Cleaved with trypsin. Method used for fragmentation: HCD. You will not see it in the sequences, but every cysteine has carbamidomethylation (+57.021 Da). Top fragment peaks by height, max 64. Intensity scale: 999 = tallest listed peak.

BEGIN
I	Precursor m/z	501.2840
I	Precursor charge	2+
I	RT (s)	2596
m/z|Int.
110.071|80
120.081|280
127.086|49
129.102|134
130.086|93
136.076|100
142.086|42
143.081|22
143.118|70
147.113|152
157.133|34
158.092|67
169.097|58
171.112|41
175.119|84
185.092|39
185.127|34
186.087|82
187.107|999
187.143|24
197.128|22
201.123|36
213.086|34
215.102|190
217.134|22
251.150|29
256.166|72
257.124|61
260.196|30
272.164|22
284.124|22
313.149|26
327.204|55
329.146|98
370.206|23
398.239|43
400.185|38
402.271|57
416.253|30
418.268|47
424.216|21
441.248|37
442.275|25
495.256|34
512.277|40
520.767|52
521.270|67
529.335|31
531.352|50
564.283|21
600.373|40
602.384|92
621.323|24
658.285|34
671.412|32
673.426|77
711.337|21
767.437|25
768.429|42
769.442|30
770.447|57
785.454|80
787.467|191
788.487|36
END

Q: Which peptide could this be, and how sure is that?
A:
1. DVNAIAGTLK | 99%

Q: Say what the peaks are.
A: 147.113 (y1), 260.196 (y2), 418.268 (y4), 602.384 (y6), 673.426 (y7), 787.467 (y8), 215.102 (b2), 329.146 (b3), 400.185 (b4), 129.102 (y1-H2O), 130.086 (y1-NH3), 770.447 (y8-NH3), 495.256 (b5-H2O), 187.107 (a2), 157.133 (internal AI-CO), 158.092 (internal NA-CO), 185.127 (internal AI), 186.087 (internal NA), 256.166 (internal AIA), 370.206 (internal NAIA), 398.239 (internal VNAI)

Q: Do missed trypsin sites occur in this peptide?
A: It has none.

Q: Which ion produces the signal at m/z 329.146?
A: The signal at m/z 329.146 is annotated b3: the first 3 residues (DVN), charge 1+.